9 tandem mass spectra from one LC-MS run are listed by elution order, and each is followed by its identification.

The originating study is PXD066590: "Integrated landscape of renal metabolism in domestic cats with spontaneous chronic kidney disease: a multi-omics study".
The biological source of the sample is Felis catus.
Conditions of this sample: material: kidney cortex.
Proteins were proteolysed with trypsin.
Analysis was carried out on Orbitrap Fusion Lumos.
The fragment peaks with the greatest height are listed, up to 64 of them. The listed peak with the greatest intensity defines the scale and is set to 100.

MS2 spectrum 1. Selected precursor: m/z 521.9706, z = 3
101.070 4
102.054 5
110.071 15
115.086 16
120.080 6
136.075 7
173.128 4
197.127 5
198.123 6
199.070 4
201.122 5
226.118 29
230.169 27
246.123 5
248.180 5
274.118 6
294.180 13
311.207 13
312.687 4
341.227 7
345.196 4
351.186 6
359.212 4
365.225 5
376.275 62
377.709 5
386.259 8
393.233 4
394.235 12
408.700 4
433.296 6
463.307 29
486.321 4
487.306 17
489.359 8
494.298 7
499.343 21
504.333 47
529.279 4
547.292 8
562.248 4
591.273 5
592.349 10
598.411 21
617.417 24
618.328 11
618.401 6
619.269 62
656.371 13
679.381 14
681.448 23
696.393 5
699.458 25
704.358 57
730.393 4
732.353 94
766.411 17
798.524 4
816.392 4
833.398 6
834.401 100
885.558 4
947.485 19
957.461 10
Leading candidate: [+229.1629]-ESTATDILQK[+229.1629] - firm
Modifications: a TMT 6/10/11-plex tag on the N-terminus and a TMT 6/10/11-plex tag on K10 | Bond coverage: 7 of 9 | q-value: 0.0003 | From protein: J domain-containing protein (DNAJC11, A0ABI8A345) | Residues: 444-453 | Precursor neutral mass: 1562.890 Da
Ions assigned:
mz,ion
376.275,y1
504.333,y2
617.417,y3
359.212,b1
547.292,b3
618.328,b4
834.401,b6
947.485,b7
486.321,y2-H2O
487.306,y2-NH3
529.279,b3-H2O
816.392,b6-H2O
101.070,imm Q
102.054,imm E
230.169,whole tag

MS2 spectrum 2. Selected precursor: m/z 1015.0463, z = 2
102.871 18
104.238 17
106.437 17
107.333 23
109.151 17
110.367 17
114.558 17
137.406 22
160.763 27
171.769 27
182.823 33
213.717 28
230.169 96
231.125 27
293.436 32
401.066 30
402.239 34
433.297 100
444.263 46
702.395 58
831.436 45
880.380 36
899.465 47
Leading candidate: [+229.1629]-VDVSGPDVSIEGPDGK[+229.1629] - good
Modifications: a TMT 6/10/11-plex tag on the N-terminus and a TMT 6/10/11-plex tag on K16 | Bond coverage: 5 of 15 | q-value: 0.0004 | From protein: AHNAK nucleoprotein (AHNAK, A0ABI8ARF9) | Residues: 706-721 | Precursor neutral mass: 2028.078 Da
Ions assigned:
mz,ion
433.297,y2
702.395,y5
831.436,y6
444.263,b2
899.465,b7
230.169,whole tag

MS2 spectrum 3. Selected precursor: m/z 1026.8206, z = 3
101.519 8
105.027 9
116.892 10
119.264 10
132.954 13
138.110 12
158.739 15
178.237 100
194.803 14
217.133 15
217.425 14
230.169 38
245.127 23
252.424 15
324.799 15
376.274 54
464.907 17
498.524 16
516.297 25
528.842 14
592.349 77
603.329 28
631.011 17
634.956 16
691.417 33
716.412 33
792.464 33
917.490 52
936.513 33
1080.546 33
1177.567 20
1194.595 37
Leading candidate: [+229.1629]-SAQSLSNYNPFEDEDDTGSTVSEK[+229.1629] - good
Modifications: a TMT 6/10/11-plex tag on the N-terminus and a TMT 6/10/11-plex tag on K24 | Bond coverage: 11 of 23 | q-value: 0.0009 | From protein: Protein kinase C and casein kinase substrate in neurons 2 (PACSIN2, A0ABI7Y6R8) | Residues: 409-432 | Precursor neutral mass: 3077.440 Da
Ions assigned:
mz,ion
376.274,y1
592.349,y3
691.417,y4
792.464,y5
936.513,y7
516.297,b3
603.329,b4
716.412,b5
917.490,b7
1080.546,b8
1194.595,b9
1177.567,b9-NH3
217.133,int(PF-CO)
245.127,int(PF)
230.169,whole tag

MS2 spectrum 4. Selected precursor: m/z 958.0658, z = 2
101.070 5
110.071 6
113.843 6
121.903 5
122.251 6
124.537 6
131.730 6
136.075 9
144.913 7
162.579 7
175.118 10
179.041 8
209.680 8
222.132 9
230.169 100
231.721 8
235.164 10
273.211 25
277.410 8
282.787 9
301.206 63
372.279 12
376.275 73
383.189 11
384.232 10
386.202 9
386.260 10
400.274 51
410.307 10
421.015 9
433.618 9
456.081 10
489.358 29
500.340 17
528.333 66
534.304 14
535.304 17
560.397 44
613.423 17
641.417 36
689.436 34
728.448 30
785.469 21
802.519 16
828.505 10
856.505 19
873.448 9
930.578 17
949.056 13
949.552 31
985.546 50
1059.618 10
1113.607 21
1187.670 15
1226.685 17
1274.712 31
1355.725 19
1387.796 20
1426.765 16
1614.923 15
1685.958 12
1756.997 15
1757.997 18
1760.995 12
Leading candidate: [+229.1629]-AVQLSGAEQLEALK[+229.1629] - firm
Modifications: a TMT 6/10/11-plex tag on the N-terminus and a TMT 6/10/11-plex tag on K14 | Bond coverage: 13 of 13 | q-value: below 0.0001 | From protein: COP9 signalosome complex subunit 4 (COPS4, A0ABI7Y5P5) | Residues: 33-46 | Precursor neutral mass: 1914.117 Da
Ions assigned:
mz,ion
376.275,y1
489.358,y2
560.397,y3
689.436,y4
802.519,y5
930.578,y6
1059.618,y7
1187.670,y9
1274.712,y10
1387.796,y11
1614.923,y13
301.206,b1
400.274,b2
528.333,b3
641.417,b4
728.448,b5
785.469,b6
856.505,b7
985.546,b8
1113.607,b9
1226.685,b10
1355.725,b11
1426.765,b12
273.211,a1
372.279,a2
500.340,a3
613.423,a4
828.505,a7
949.056,prec-H2O 2+
949.552,prec-NH3 2+
386.202,int(QLSG)
101.070,imm Q
230.169,whole tag

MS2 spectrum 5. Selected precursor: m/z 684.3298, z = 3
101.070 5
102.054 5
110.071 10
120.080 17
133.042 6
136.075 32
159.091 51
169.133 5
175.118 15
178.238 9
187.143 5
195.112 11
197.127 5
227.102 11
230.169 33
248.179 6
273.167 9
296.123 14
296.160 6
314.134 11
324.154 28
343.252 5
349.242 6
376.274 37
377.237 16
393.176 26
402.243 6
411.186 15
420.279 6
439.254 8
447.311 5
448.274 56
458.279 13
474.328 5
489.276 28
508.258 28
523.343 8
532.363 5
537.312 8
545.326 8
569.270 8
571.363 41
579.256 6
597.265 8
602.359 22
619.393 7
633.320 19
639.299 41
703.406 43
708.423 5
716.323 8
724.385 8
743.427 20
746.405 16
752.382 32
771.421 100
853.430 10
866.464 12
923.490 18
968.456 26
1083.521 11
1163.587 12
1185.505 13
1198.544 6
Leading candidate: [+229.1629]-YDMLTDC[+57.0215]GYTISQVR - firm
Modifications: a TMT 6/10/11-plex tag on the N-terminus and carbamidomethylation on C7 | Bond coverage: 12 of 14 | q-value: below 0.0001 | From protein: Olfactomedin like 3 (OLFML3, A0ABI8ADT0) | Residues: 109-123 | Precursor neutral mass: 2049.968 Da
Ions assigned:
mz,ion
175.118,y1
402.243,y3
489.276,y4
602.359,y5
703.406,y6
866.464,y7
923.490,y8
1083.521,y9
1198.544,y10
508.258,b2
639.299,b3
752.382,b4
853.430,b5
968.456,b6
1185.505,b8
724.385,a4
101.070,imm Q
133.042,imm C(cam)
136.075,imm Y
230.169,whole tag

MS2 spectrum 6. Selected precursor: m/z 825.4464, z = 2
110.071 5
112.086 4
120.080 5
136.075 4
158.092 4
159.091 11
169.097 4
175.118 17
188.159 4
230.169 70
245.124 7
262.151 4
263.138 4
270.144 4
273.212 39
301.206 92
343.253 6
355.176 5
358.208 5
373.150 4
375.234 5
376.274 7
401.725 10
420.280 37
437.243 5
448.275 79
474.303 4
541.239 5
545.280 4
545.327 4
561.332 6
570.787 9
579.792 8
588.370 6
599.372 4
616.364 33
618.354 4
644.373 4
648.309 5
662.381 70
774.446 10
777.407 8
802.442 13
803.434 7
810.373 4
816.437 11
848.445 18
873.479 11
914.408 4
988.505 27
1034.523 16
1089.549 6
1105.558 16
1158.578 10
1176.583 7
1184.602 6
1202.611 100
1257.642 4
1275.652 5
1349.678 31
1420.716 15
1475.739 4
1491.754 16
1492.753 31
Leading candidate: [+229.1629]-AFPAWADTSVLSR - firm
Modifications: a TMT 6/10/11-plex tag on the N-terminus | Bond coverage: 12 of 12 | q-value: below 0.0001 | From protein: methylmalonate-semialdehyde dehydrogenase (CoA acylating) (ALDH6A1, A0ABI8AAA9) | Residues: 124-136 | Precursor neutral mass: 1648.878 Da
Ions assigned:
mz,ion
175.118,y1
262.151,y2
375.234,y3
474.303,y4
561.332,y5
662.381,y6
777.407,y7
848.445,y8
1034.523,y9
1105.558,y10
1202.611,y11
1349.678,y12
301.206,b1
448.275,b2
545.327,b3
616.364,b4
802.442,b5
873.479,b6
988.505,b7
1089.549,b8
1176.583,b9
1275.652,b10
158.092,y1-NH3
245.124,y2-NH3
358.208,y3-NH3
644.373,y6-H2O
1184.602,y11-H2O
1158.578,b9-H2O
1257.642,b10-H2O
273.212,a1
420.280,a2
588.370,a4
774.446,a5
816.437,prec-H2O 2+
169.097,int(PA)
355.176,int(PAW)
373.150,int(WAD)
541.239,int(PAWAD)
112.086,imm R-NH3
120.080,imm F
159.091,imm W
230.169,whole tag

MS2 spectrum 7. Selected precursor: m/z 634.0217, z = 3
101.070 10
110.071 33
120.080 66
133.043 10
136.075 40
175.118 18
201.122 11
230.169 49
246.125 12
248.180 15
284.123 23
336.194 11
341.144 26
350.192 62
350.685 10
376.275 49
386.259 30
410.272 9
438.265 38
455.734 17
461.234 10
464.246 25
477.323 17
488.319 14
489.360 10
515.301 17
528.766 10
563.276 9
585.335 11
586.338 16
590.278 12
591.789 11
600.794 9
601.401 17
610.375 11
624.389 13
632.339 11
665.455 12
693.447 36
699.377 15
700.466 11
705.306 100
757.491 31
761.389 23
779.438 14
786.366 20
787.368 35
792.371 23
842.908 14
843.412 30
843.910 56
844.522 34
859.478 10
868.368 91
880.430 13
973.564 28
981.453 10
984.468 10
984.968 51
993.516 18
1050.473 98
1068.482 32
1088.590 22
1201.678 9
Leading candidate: [+229.1629]-AHFNLDESGVLSLIR - firm
Modifications: a TMT 6/10/11-plex tag on the N-terminus | Bond coverage: 11 of 14 | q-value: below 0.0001 | From protein: Hypoxia up-regulated protein 1 (HYOU1, A0ABI7ZPE1) | Residues: 541-555 | Precursor neutral mass: 1899.043 Da
Ions assigned:
mz,ion
175.118,y1
488.319,y4
601.401,y5
700.466,y6
757.491,y7
844.522,y8
973.564,y9
1088.590,y10
1201.678,y11
438.265,b2
585.335,b3
699.377,b4
350.192,b4 2+
464.246,b6 2+
528.766,b7 2+
600.794,b9 2+
455.734,b6-NH3 2+
563.276,b8-H2O 2+
591.789,b9-H2O 2+
410.272,a2
110.071,imm H
120.080,imm F
230.169,whole tag

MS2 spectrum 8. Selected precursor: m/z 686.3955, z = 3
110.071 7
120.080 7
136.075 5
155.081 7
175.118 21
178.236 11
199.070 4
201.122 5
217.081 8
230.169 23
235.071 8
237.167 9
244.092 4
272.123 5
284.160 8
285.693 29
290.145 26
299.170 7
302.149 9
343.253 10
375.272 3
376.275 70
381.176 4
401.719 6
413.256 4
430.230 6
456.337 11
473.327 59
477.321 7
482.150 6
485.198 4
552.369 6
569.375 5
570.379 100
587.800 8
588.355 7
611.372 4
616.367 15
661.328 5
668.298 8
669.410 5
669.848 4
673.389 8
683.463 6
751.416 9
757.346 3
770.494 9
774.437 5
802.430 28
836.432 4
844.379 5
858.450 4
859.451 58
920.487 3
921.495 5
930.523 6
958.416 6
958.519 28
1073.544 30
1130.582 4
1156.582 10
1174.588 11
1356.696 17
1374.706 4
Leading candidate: [+229.1629]-ILC[+57.0215]GEGVDTLSLPPK[+229.1629] - firm
Modifications: a TMT 6/10/11-plex tag on the N-terminus, carbamidomethylation on C3 and a TMT 6/10/11-plex tag on K15 | Bond coverage: 14 of 14 | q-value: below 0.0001 | From protein: Aldehyde dehydrogenase domain-containing protein (ALDH8A1, A0ABI7X8L8) | Residues: 383-397 | Precursor neutral mass: 2056.165 Da
Ions assigned:
mz,ion
376.275,y1
473.327,y2
237.167,y2 2+
570.379,y3
285.693,y3 2+
683.463,y4
770.494,y5
343.253,b1
456.337,b2
616.367,b3
673.389,b4
802.430,b5
859.451,b6
958.519,b7
1073.544,b8
1174.588,b9
1374.706,b11
552.369,y3-H2O
1156.582,b9-H2O
1356.696,b11-H2O
774.437,a5
930.523,a7
199.070,int(DT-H2O)
201.122,int(LS)
217.081,int(DT)
244.092,int(GEG)
272.123,int(GVD)
230.169,whole tag

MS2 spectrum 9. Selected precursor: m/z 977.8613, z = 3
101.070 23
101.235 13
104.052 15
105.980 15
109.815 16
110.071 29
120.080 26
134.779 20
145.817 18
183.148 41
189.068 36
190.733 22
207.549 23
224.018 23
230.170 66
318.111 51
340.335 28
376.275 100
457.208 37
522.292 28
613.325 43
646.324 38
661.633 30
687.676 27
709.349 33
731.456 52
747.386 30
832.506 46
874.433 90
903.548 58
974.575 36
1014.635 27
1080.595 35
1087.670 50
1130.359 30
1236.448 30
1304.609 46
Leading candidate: [+229.1629]-SEEALDSSQQLQADILAATQNLK[+229.1629] - good
Modifications: a TMT 6/10/11-plex tag on the N-terminus and a TMT 6/10/11-plex tag on K23 | Bond coverage: 9 of 22 | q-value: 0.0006 | From protein: Transmembrane protein 119 (TMEM119, A0ABI8A1L8) | Residues: 161-183 | Precursor neutral mass: 2930.562 Da
Ions assigned:
mz,ion
376.275,y1
731.456,y4
832.506,y5
903.548,y6
974.575,y7
1087.670,y8
646.324,b4
874.433,b6
1304.609,b10
101.070,imm Q
230.170,whole tag